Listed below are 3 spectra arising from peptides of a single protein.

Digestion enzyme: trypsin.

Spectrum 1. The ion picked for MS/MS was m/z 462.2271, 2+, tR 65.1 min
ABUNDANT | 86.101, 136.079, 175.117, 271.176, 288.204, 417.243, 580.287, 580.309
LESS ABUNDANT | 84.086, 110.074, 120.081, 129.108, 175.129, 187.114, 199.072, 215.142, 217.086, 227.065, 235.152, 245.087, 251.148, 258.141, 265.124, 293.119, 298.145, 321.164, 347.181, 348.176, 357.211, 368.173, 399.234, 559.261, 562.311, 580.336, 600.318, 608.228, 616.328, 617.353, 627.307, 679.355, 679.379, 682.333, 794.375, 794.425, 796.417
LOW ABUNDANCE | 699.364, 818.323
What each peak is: 288.204 -> y2; 417.243 -> y3; 580.309 -> y4; 271.176 -> y2-NH3; 175.117 -> y1; 679.379 -> y5; 227.065 -> b2-H2O; 399.234 -> y3-H2O; 217.086 -> a2
Best match: EDVYEIR, probability 99%

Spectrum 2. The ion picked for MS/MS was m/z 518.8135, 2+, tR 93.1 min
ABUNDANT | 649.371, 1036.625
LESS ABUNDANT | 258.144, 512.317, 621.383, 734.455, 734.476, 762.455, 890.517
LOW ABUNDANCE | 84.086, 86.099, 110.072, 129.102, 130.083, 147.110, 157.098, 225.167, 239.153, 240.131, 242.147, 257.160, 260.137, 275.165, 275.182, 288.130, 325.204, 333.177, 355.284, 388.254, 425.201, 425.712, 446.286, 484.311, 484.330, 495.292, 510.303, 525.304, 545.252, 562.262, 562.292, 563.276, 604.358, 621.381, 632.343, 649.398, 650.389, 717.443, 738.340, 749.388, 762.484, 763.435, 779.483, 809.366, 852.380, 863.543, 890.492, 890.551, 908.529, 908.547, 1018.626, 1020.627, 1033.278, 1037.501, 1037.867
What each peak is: 1036.625 -> parent; 649.371 -> b5; 512.317 -> b4; 762.455 -> b6; 890.517 -> b7; 258.144 -> y2-NH3; 257.160 -> y2-H2O; 510.303 -> parent-NH3++; 632.343 -> b5-NH3; 388.254 -> y3; 129.102 -> y1-H2O; 110.072 -> H immonium; 495.292 -> b4-NH3; 621.381 -> a5
Best match: RILEHIQK, probability 95%

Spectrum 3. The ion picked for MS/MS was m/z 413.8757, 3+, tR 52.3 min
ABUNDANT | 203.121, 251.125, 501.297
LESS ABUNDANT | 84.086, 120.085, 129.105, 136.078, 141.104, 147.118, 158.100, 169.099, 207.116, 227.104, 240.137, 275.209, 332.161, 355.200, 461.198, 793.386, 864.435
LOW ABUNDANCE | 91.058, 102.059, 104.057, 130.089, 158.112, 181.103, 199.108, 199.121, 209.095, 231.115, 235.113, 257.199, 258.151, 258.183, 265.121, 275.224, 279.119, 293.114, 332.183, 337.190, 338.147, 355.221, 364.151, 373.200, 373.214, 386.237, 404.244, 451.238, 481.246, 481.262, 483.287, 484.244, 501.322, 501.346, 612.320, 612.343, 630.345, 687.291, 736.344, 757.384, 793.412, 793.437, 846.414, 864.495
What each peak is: 251.125 -> a2; 501.297 -> y4; 864.435 -> y7; 275.209 -> y2; 136.078 -> Y immonium; 332.161 -> int PAY; 461.198 -> int PAYE; 793.412 -> y6; 612.343 -> y5-H2O; 386.237 -> y3-H2O; 481.246 -> y8++; 630.345 -> y5; 279.119 -> b2; 483.287 -> y4-H2O; 404.244 -> y3; 687.291 -> int PAYEPE; 846.414 -> y7-H2O; 364.151 -> int AYE; 258.183 -> y2-NH3
Best match: FMPAYEPEKK, probability 99%

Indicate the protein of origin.
Fumarate reductase flavoprotein subunit (frdA, O06913, Helicobacter pylori).

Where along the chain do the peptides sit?
FMPAYEPEKK (287-296), RILEHIQK (307-314), EDVYEIR (488-494).

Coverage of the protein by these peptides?
4% of the sequence (25 out of 714 residues).